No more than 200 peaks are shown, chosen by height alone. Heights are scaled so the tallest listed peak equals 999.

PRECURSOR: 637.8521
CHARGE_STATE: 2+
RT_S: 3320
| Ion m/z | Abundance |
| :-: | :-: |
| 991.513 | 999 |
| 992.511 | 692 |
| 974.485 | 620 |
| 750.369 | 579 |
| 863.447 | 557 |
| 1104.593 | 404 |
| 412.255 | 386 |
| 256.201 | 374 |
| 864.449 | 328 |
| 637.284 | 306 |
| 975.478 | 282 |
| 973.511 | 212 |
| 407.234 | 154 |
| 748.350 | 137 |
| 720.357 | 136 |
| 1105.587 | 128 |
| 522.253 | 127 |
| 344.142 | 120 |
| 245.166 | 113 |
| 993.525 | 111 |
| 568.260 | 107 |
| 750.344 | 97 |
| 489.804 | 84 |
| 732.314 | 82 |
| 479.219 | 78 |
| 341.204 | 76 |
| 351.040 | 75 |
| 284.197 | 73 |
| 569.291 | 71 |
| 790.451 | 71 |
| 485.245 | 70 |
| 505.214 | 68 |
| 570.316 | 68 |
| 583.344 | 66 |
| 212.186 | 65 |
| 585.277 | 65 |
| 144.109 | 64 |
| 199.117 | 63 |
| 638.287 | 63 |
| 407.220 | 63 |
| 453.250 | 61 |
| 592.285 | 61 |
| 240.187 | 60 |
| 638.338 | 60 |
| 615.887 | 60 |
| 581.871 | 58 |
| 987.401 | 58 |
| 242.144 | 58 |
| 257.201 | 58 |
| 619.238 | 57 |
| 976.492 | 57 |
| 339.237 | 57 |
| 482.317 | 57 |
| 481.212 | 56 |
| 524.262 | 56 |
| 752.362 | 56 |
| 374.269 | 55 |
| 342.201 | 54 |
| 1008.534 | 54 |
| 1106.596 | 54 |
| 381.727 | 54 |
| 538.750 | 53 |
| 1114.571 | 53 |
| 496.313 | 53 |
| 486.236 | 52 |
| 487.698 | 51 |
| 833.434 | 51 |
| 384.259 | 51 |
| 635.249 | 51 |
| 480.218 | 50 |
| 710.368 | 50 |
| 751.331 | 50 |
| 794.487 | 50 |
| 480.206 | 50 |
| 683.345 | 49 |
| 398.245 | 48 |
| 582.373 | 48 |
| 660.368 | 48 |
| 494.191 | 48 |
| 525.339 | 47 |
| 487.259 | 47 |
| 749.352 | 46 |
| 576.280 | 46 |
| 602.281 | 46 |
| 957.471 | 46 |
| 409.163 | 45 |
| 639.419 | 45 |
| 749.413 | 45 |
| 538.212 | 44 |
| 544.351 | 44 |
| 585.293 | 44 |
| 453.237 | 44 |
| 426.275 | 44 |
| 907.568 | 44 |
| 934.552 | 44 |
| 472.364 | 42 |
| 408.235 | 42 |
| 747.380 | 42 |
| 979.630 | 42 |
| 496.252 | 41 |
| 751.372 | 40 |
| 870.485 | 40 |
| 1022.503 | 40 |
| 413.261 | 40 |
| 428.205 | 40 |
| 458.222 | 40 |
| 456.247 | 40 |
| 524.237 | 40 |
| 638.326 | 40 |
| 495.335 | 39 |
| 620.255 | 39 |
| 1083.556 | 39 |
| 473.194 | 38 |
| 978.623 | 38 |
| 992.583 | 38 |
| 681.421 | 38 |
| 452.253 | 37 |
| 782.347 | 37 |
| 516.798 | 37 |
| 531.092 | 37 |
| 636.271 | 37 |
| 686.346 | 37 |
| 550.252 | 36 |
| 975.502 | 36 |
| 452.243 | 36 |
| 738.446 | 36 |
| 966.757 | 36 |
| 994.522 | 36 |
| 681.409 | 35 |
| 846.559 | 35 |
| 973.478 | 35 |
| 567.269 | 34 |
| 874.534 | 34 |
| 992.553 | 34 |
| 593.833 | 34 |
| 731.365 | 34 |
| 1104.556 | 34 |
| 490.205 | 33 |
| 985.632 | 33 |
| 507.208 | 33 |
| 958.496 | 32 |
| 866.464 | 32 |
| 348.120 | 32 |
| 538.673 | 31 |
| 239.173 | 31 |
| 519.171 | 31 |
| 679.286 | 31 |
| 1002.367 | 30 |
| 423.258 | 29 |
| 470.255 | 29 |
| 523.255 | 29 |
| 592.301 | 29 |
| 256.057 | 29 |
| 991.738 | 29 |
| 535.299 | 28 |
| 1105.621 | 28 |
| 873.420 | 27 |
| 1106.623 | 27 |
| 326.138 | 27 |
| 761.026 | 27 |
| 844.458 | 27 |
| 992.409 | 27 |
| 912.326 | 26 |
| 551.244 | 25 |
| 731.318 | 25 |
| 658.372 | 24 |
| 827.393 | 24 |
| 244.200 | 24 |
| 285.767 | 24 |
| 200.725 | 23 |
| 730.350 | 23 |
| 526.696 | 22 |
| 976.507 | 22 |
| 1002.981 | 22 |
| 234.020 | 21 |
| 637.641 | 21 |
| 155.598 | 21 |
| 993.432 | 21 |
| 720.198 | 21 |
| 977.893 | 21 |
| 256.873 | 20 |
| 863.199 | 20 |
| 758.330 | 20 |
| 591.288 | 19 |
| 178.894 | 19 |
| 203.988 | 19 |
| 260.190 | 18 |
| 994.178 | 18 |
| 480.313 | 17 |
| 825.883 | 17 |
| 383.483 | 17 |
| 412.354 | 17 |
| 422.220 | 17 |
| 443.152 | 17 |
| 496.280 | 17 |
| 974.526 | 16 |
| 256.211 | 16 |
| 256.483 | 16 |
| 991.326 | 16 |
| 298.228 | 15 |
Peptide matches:
  (+57.02)-IIQLLDDYPK [85%]
  another sequence or form [15%]
Mods: carbamidomethylation on the N-terminus
Formula: C59H95N13O18
Matched intensity: 43%
Cleavages seen: 6 of 9
Assigned peaks: 256.201 [a2], 284.197 [b2], 342.201 [int LLD], 384.259 [a3], 407.234 [y3], 408.235 [y3 isotope], 412.255 [b3], 413.261 [b3 isotope], 487.259 [y8-H2O^2], 496.252 [y8^2], 507.208 [int LDDY], 522.253 [y4], 523.255 [y4 isotope], 525.339 [b4], 620.255 [y5-NH3], 750.369 [y6], 751.372 [y6 isotope], 863.447 [y7], 864.449 [y7 isotope], 973.511 [y8-H2O], 974.485 [y8-NH3], 991.513 [y8], 992.511 [y8 isotope], 1104.593 [y9], 1105.587 [y9 isotope], 1106.596 [y9 2nd isotope]

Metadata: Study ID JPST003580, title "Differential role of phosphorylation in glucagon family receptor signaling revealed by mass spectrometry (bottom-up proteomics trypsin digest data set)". The sample comes from Homo sapiens. Protease: trypsin.